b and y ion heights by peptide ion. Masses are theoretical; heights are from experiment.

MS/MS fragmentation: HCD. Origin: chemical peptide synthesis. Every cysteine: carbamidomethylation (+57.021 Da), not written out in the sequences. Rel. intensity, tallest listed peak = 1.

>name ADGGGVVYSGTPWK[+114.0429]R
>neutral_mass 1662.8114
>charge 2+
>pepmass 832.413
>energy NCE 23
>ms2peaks
1207.622 : 0.610 "y(9)"
1108.553 : 1.000 "y(8)"
964.437 : 0.180 "b(11)"
945.490 : 0.570 "y(7)"
863.389 : 0.040 "b(10)"
858.458 : 0.330 "y(6)"
806.368 : 0.130 "b(9)"
801.437 : 0.090 "y(5)"
739.381 : 0.270 "y(13)++"
719.336 : 0.200 "b(8)"
710.870 : 0.070 "y(12)++"
700.389 : 0.470 "y(4)"
682.359 : 0.040 "y(11)++"
653.849 : 0.040 "y(10)++"
556.273 : 0.360 "b(7)"
457.204 : 0.330 "b(6)"
358.136 : 0.040 "b(5)"
175.119 : 0.100 "y(1)"

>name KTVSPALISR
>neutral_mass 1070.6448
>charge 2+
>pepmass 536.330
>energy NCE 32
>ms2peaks
943.557 : 0.990 "y(9)"
842.509 : 1.000 "y(8)"
743.441 : 0.730 "y(7)"
656.409 : 0.750 "y(6)"
559.356 : 0.060 "y(5)"
416.250 : 0.080 "b(4)"
372.224 : 0.100 "y(7)++"
329.218 : 0.060 "b(3)"
230.150 : 0.060 "b(2)"
175.119 : 0.100 "y(1)"

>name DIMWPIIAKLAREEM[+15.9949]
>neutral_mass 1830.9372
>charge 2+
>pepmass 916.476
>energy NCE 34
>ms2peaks
1472.793 : 0.020 "y(12)"
1408.813 : 0.020 "b(12)"
1286.714 : 0.660 "y(11)"
1189.661 : 0.080 "y(10)"
1076.577 : 0.180 "y(9)"
963.493 : 0.290 "y(8)"
892.456 : 0.150 "y(7)"
869.459 : 0.010 "b(7)"
858.962 : 0.020 "y(14)++"
833.953 : 0.010 "b(14)++"
802.420 : 0.040 "y(13)++"
764.361 : 0.170 "y(6)"
756.375 : 0.030 "b(6)"
736.900 : 0.230 "y(12)++"
704.910 : 0.070 "b(12)++"
651.277 : 0.120 "y(5)"
643.860 : 0.640 "y(11)++"
643.291 : 0.070 "b(5)"
595.334 : 0.030 "y(10)++"
580.240 : 0.050 "y(4)"
546.238 : 0.220 "b(4)"
538.792 : 0.070 "y(9)++"
446.731 : 0.010 "y(7)++"
360.159 : 0.850 "b(3)"
229.118 : 1.000 "b(2)"
166.053 : 0.040 "y(1)"

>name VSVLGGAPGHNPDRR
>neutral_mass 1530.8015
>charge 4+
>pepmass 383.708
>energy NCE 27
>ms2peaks
623.824 : 0.560 "y(12)++"
567.282 : 1.000 "y(11)++"
543.300 : 0.020 "y(4)"
538.771 : 0.170 "y(10)++"
510.260 : 0.030 "y(9)++"
474.742 : 0.560 "y(8)++"
426.215 : 0.130 "y(7)++"
416.218 : 0.030 "y(12)+++"
397.704 : 0.040 "y(6)++"
378.523 : 0.030 "y(11)+++"
340.509 : 0.010 "y(9)+++"
331.220 : 0.150 "y(2)"
316.830 : 0.280 "y(8)+++"
265.472 : 0.010 "y(6)+++"
187.108 : 0.150 "b(2)"
175.119 : 0.050 "y(1)"
166.114 : 0.030 "y(2)++"

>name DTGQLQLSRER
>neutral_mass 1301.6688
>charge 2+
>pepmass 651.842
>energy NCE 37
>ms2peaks
1128.564 : 0.061 "b(10)"
999.522 : 0.041 "b(9)"
901.521 : 0.051 "y(7)"
788.437 : 0.061 "y(6)"
660.379 : 0.061 "y(5)"
594.328 : 1.000 "y(10)++"
547.295 : 0.061 "y(4)"
543.804 : 0.122 "y(9)++"
515.246 : 0.061 "b(5)"
460.263 : 0.020 "y(3)"
451.264 : 0.061 "y(7)++"
402.162 : 0.143 "b(4)"
394.722 : 0.031 "y(6)++"
330.693 : 0.010 "y(5)++"
304.162 : 0.061 "y(2)"
274.103 : 0.031 "b(3)"
217.082 : 0.214 "b(2)"
175.119 : 0.388 "y(1)"

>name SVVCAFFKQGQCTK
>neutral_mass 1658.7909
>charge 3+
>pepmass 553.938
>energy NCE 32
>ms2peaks
1214.599 : 0.160 "y(10)"
1143.562 : 0.130 "y(9)"
996.493 : 0.260 "y(8)"
849.425 : 0.270 "y(7)"
737.352 : 1.000 "y(12)++"
721.330 : 0.240 "y(6)"
687.818 : 0.810 "y(11)++"
607.803 : 0.390 "y(10)++"
593.271 : 0.260 "y(5)"
572.284 : 0.180 "y(9)++"
536.250 : 0.020 "y(4)"
498.750 : 0.090 "y(8)++"
425.216 : 0.060 "y(7)++"
408.191 : 0.090 "y(3)"
286.176 : 0.060 "b(3)"
248.160 : 0.090 "y(2)"
187.108 : 0.500 "b(2)"
147.113 : 0.100 "y(1)"

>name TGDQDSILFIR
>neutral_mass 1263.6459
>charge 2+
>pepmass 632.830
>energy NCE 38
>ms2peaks
1163.605 : 0.120 "y(10)"
1106.584 : 0.140 "y(9)"
1090.542 : 0.010 "b(10)"
991.557 : 0.270 "y(8)"
863.499 : 0.840 "y(7)"
748.472 : 1.000 "y(6)"
661.440 : 0.360 "y(5)"
604.221 : 0.010 "b(6)"
548.355 : 0.860 "y(4)"
517.189 : 0.040 "b(5)"
435.271 : 0.590 "y(3)"
402.162 : 0.060 "b(4)"
288.203 : 0.240 "y(2)"
274.103 : 0.320 "b(3)"
175.119 : 0.470 "y(1)"
159.076 : 0.370 "b(2)"

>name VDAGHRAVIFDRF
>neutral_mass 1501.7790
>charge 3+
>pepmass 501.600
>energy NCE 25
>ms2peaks
867.472 : 0.010 "y(7)"
806.427 : 0.020 "b(8)"
796.435 : 0.010 "y(6)"
707.358 : 0.040 "b(7)"
702.363 : 1.000 "y(12)++"
697.367 : 0.120 "y(5)"
669.357 : 0.020 "b(12)++"
644.849 : 0.920 "y(11)++"
609.331 : 0.290 "y(10)++"
591.307 : 0.020 "b(11)++"
584.283 : 0.130 "y(4)"
580.820 : 0.100 "y(9)++"
512.290 : 0.050 "y(8)++"
460.259 : 0.080 "b(9)++"
437.214 : 0.020 "y(3)"
403.717 : 0.170 "b(8)++"
354.183 : 0.090 "b(7)++"
349.187 : 0.020 "y(5)++"
322.187 : 0.050 "y(2)"
318.664 : 0.030 "b(6)++"
292.645 : 0.010 "y(4)++"
286.140 : 0.040 "b(3)"
215.103 : 0.280 "b(2)"
166.086 : 0.030 "y(1)"

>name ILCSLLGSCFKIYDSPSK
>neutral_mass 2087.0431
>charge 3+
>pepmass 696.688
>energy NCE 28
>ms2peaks
1501.736 : 0.010 "y(13)"
1388.651 : 0.070 "y(12)"
1331.630 : 0.020 "y(11)"
1244.598 : 0.010 "y(10)"
987.987 : 0.170 "y(17)++"
937.499 : 0.040 "y(8)"
931.445 : 1.000 "y(16)++"
851.429 : 0.460 "y(15)++"
809.404 : 0.070 "y(7)"
807.913 : 0.190 "y(14)++"
751.371 : 0.410 "y(13)++"
700.406 : 0.010 "b(6)"
696.873 : 0.060 "b(12)++"
696.320 : 0.120 "y(6)"
694.829 : 0.360 "y(12)++"
666.319 : 0.050 "y(11)++"
622.803 : 0.030 "y(10)++"
587.322 : 0.050 "b(5)"
533.257 : 0.030 "y(5)"
474.238 : 0.080 "b(4)"
418.230 : 0.210 "y(4)"
387.206 : 0.100 "b(3)"
331.198 : 0.090 "y(3)"
227.175 : 0.240 "b(2)"
147.113 : 0.020 "y(1)"